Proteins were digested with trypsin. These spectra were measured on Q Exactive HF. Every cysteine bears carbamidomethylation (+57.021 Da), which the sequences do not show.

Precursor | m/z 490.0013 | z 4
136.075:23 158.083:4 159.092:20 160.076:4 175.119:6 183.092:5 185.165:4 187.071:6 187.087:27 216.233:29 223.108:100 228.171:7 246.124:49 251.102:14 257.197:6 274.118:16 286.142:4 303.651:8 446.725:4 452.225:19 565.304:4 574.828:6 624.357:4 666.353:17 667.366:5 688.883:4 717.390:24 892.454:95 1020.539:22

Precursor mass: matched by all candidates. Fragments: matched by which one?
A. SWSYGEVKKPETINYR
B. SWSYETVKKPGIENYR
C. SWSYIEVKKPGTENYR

(A)
Series b and y, matched ions: 12 for A, 4 for B and 4 for C.

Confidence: 99%
Fragment annotation: 175.119 is y1; 452.225 is y3; 565.304 is y4; 666.353 is y5; 892.454 is y7; 446.725 is y7++; 1020.539 is y8; 574.828 is y9++; 624.357 is y10++; 688.883 is y11++; 717.390 is y12++; 274.118 is b2; 246.124 is a2; 187.071 is int GE; 223.108 is int SY-CO; 228.171 is int VK; 251.102 is int SY; 257.197 is int KK; 136.075 is imm. Y; 159.092 is imm. W